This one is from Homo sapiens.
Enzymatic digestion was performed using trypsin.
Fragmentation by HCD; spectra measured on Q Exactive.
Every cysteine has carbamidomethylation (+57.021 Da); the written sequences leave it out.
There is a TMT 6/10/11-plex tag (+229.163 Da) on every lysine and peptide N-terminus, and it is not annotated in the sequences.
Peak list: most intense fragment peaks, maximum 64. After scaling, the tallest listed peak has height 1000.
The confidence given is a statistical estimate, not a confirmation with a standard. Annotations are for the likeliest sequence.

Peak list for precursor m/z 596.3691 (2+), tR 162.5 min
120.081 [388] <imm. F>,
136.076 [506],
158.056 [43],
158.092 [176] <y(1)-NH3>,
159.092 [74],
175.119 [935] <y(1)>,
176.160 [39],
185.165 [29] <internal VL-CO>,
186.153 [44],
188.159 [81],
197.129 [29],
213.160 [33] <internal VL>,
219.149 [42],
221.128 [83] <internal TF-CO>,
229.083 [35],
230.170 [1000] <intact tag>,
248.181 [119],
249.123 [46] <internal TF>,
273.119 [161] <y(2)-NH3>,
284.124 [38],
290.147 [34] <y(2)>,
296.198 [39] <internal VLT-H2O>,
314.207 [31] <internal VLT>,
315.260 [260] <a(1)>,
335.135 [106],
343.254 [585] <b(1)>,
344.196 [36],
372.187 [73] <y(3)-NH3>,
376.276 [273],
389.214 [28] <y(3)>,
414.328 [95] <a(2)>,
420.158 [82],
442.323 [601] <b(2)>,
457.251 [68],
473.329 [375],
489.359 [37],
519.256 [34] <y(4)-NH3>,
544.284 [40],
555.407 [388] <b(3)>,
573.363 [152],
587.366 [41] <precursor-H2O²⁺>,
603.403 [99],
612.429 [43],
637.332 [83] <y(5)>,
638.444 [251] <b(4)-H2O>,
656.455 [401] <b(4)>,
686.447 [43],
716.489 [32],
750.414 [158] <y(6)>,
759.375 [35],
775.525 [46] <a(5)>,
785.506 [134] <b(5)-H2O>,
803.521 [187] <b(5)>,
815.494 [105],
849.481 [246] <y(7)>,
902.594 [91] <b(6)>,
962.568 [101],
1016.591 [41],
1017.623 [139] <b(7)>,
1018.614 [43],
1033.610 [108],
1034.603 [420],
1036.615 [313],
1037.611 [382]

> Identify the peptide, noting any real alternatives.
LVLTFVDR
Estimated probability: 0.99